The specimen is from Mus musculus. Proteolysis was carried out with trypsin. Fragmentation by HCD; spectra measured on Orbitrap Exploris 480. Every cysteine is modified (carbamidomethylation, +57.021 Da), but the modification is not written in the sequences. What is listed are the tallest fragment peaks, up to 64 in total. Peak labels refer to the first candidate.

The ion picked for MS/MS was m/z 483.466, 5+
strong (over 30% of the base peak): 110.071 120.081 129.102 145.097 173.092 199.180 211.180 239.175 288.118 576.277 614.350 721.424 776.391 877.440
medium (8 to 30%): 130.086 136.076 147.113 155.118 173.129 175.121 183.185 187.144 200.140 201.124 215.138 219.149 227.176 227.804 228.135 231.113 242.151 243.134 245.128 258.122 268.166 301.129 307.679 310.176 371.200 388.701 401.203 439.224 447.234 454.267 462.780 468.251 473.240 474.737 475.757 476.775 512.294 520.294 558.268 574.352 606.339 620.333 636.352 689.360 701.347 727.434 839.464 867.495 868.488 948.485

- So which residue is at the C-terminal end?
  Lysine, written K.

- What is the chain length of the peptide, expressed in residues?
  Number of residues: 21.

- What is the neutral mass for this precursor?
  In daltons, 2412.294, from (m/z − 1.00728) × 5.

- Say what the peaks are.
  147.11 y1; 310.18 y2; 447.23 y3; 576.28 y4; 689.36 y5; 776.39 y6; 388.70 y6(2+); 877.44 y7; 439.22 y7(2+); 948.49 y8; 474.74 y8(2+); 227.18 b2; 129.10 y1-H2O; 130.09 y1-NH3; 558.27 y4-H2O; 721.42 b7-H2O; 199.18 a2; 288.12 int. TAD; 401.20 int. ITAD; 110.07 immonium H; 136.08 immonium Y

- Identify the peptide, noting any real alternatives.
  IITADPKKELENLATSLEHYK
Conf.: 99%
Lower-ranked matches: none found